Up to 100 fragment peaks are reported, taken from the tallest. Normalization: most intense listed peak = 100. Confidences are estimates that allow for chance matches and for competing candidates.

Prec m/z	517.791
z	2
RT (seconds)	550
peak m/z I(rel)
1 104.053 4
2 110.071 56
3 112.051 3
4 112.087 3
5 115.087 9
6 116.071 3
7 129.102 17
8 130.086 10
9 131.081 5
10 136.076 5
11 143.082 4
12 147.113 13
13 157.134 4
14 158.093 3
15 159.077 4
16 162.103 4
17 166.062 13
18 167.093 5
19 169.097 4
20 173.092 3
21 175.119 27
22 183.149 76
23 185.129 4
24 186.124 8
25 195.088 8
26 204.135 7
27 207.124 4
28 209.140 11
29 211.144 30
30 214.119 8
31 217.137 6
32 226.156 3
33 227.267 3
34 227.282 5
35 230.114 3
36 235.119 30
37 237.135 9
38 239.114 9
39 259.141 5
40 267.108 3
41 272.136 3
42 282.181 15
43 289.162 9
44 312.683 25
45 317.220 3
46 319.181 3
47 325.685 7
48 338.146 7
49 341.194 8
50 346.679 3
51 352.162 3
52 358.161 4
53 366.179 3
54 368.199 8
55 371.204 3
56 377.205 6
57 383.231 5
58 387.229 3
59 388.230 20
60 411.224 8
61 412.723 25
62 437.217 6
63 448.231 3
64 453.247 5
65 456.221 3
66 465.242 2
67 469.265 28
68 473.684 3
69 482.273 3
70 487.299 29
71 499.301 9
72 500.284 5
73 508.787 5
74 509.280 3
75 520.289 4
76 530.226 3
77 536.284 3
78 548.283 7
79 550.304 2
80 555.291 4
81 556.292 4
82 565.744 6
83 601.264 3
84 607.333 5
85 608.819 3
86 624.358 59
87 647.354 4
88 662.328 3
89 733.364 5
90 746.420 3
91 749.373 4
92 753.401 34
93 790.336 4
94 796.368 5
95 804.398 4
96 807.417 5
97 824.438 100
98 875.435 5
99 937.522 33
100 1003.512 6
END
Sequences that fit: {"PLAEHVVNR": "99%"}
Mods: none
Share of listed intensity explained: 70%
Backbone bonds with an ion: 8 of 8
Precursor neutral mass: 1033.567 Da
Fragment annotation:
110.071: Imm-H
112.087: Imm-R-NH3
157.134: LA-CO internal
158.093: y1-NH3
175.119: y1
183.149: a2
185.129: LA internal
186.124: VN-CO internal
209.140: HV-CO internal
211.144: b2
214.119: VN internal
237.135: HV internal
239.114: EH-CO internal
267.108: EH internal
272.136: y2-NH3
282.181: b3
289.162: y2
312.683: y5++
338.146: AEH internal
366.179: EHV internal
368.199: y6-H2O++
371.204: y3-NH3
377.205: y6++
383.231: a4
388.230: y3
411.224: b4
412.723: y7++
437.217: AEHV internal
469.265: y8++
487.299: y4
508.787: prec-H2O++
509.280: prec-NH3++
520.289: a5
548.283: b5
607.333: y5-NH3
624.358: y5
647.354: b6
746.420: b7
753.401: y6
807.417: y7-NH3
824.438: y7
937.522: y8

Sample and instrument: The protease used was trypsin. Fragmentation by HCD.